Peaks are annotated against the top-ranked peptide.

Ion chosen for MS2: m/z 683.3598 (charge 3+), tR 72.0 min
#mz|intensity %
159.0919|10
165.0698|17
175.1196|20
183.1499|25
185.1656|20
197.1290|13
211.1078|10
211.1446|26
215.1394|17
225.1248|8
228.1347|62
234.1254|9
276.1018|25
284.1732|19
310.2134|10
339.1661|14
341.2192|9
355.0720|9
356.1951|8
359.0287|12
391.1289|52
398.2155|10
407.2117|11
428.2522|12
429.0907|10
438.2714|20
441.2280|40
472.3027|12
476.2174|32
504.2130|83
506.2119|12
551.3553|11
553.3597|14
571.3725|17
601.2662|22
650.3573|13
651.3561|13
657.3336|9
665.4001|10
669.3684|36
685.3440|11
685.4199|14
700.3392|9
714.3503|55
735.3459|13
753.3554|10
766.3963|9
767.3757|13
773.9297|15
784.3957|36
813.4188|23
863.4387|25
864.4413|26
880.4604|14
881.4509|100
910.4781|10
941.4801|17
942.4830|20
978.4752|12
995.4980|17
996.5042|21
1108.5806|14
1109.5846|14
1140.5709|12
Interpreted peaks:
ion	m/z
y2	284.1732
y3	398.2155
y6	669.3684
y8	880.4604
b2	276.1018
b3	391.1289
b4	504.2130
b5	601.2662
b6	714.3503
b7	813.4188
b8	941.4801
y6-H2O	651.3561
y8-NH3	863.4387
b17-H2O(2+)	942.4830
a4	476.2174
int(PIV)	310.2134
int(IVQ)	341.2192
int(QLN)	356.1951
int(PIVQ)	438.2714
int(PIVQL)	551.3553
int(PIVQLN)	665.4001
y8-NH3 M+1	864.4413
Possible identities:
* M(+15.99)QDIPIVQLNPNGTLNHK - 0.99
Molecular formula: C88H146N26O28S; Theoretical neutral mass: 2047.0521 Da; Precursor mass error: +2.7 ppm; Cleavages seen: 11 of 17; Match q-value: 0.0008; Observed mass: 2047.058 Da; Order not fixed by the main ion series: M1-Q2, L9-N10, P11-N12, G13-L15, H17-K18

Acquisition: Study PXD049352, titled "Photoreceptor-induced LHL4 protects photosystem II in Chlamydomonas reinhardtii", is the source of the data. Species of origin: Chlamydomonas reinhardtii. Mildly lysed cells crosslinked with DMTMM, thylakoids purified and separated by BN-PAGE; LHL4 bands excised, re-crosslinked, in-gel digested; 180 min LC gradient, Orbitrap Exploris 480, stepped HCD, charge 3-8. The peptides come from proteins digested with trypsin. The mass spectrometer used for acquisition was Orbitrap Exploris 480.